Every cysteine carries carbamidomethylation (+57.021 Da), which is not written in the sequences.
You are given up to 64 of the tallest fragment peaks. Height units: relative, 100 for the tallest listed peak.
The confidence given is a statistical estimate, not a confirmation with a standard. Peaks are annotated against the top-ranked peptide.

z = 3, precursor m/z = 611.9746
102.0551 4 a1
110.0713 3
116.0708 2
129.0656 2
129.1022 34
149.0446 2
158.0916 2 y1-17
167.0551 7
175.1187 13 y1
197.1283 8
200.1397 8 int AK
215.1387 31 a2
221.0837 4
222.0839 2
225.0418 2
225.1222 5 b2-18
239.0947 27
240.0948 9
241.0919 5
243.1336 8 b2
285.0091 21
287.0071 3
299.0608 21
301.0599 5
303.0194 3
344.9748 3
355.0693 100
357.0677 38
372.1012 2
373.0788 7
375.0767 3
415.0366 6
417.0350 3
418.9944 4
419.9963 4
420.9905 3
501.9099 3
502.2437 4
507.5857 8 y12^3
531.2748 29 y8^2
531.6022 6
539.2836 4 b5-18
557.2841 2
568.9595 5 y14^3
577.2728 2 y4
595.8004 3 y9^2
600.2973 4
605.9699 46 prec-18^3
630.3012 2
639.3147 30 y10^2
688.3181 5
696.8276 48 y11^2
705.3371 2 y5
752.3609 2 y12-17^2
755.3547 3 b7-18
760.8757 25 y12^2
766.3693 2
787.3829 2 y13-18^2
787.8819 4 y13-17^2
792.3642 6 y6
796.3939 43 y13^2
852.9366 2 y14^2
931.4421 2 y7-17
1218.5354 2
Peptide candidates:
- ELAKDSELRSQSWER 99%
Elemental formula: C77H124N24O28
Precursor error: +0.2 ppm
Explained intensity: 49%
Cleavages seen: 11 of 14
Protein match: KRR1 small subunit processome component homolog (KRR1, Q13601)
Position in protein: 227-241
Protein's organism: Homo sapiens
Stretches of unproven order: L8-R9, S12-E14

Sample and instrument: Source species: Homo sapiens. Protease used: trypsin. Recorded with HCD fragmentation (instrument: Orbitrap Exploris 240).